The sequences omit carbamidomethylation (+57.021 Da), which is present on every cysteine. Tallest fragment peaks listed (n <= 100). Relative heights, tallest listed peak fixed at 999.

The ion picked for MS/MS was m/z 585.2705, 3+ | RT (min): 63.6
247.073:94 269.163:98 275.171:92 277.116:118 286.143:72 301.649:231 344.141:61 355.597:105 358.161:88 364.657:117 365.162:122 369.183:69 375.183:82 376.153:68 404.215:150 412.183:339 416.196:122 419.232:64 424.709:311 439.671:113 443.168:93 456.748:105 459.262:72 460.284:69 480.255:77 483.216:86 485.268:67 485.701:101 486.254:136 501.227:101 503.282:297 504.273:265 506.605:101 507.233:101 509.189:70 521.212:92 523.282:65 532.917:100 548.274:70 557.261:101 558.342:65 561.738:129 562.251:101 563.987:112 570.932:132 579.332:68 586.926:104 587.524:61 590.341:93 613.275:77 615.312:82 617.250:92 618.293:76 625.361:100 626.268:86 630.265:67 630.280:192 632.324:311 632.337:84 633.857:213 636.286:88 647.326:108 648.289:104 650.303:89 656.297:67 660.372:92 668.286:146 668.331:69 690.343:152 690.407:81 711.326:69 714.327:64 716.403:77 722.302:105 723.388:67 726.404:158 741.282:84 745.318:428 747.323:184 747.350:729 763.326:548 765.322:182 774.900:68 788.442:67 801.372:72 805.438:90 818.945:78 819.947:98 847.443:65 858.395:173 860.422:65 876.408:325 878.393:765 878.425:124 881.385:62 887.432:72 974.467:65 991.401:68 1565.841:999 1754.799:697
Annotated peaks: y2 (275.171), EVE internal (358.161), y3 (404.215), b4-H2O (412.183), b5-H2O (483.216), y4-H2O (485.268), y4-NH3 (486.254), b5 (501.227), y4 (503.282), b10 2+ (561.738), b11 2+ (626.268), y5 (632.324), b7-H2O (745.318), y6 (747.350), b7 (763.326), b8-H2O (858.395), b8 (876.408), y7 (878.393)
Candidate: EGKDAFDLMDEVEQK, probability 0.99
Chemical formula: C74H116N18O29S
Mass error: +1.2 ppm
Share of listed intensity explained: 33%
Bonds covered: 8 of 14
From protein: Peptide chain release factor 3 (prfC, A0A1M6S857)
Taxon: Flavobacterium johnsoniae
Precursor neutral mass: 1752.790 Da

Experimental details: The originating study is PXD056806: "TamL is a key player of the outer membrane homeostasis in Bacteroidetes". Derived from Flavobacterium johnsoniae. Sample conditions: medium: CYE medium. The digesting enzyme was trypsin. The instrument used was timsTOF Pro.